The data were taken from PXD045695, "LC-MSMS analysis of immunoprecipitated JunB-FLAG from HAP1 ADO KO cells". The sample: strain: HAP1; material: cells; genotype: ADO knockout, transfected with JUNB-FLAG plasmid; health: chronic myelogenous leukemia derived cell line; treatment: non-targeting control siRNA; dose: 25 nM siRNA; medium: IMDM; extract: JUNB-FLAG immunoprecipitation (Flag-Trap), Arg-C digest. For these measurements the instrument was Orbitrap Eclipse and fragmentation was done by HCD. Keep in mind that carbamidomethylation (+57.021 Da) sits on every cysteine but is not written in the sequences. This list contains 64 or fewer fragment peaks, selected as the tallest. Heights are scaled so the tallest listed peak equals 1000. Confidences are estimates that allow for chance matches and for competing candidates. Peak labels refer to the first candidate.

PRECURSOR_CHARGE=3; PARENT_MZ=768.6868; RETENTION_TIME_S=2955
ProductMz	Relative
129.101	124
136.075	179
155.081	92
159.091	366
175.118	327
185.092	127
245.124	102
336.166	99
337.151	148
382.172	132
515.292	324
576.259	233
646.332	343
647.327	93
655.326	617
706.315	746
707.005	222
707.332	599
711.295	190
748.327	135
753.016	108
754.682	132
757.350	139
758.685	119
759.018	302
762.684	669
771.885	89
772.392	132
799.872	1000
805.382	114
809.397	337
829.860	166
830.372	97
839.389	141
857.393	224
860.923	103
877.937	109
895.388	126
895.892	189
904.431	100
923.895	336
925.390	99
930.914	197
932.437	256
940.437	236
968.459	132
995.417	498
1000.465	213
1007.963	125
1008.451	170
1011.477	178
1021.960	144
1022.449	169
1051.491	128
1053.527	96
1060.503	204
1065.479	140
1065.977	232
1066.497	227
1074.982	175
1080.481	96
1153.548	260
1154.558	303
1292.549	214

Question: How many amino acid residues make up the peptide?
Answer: Its length is 20 residues.

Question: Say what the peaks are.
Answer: 136.075 [imm. Y] | 155.081 [int GP] | 159.091 [imm. W] | 175.118 [y1] | 245.124 [y2-NH3] | 515.292 [y5] | 576.259 [b10 2+] | 646.332 [y6] | 655.326 [y11 2+] | 706.315 [b6] | 748.327 [b13 2+] | 762.684 [prec-H2O 3+] | 799.872 [y14 2+] | 809.397 [y7] | 829.860 [b14 2+] | 857.393 [y15 2+] | 895.388 [b15 2+] | 895.892 [b15 2+ M+1] | 923.895 [b16 2+] | 930.914 [y16 2+] | 995.417 [b9] | 1000.465 [y17-NH3 2+] | 1021.960 [b18 2+] | 1065.479 [b19 2+] | 1065.977 [b19 2+ M+1] | 1066.497 [y9] | 1153.548 [y10] | 1154.558 [y10 M+1] | 1292.549 [b12-NH3]

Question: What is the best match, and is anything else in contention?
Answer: (+42.01)-SSARFDSSDRSAWYMGPVSR
Reliability: secure

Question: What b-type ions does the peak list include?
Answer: b6, b9, b10, b13, b14, b15, b16, b18 and b19.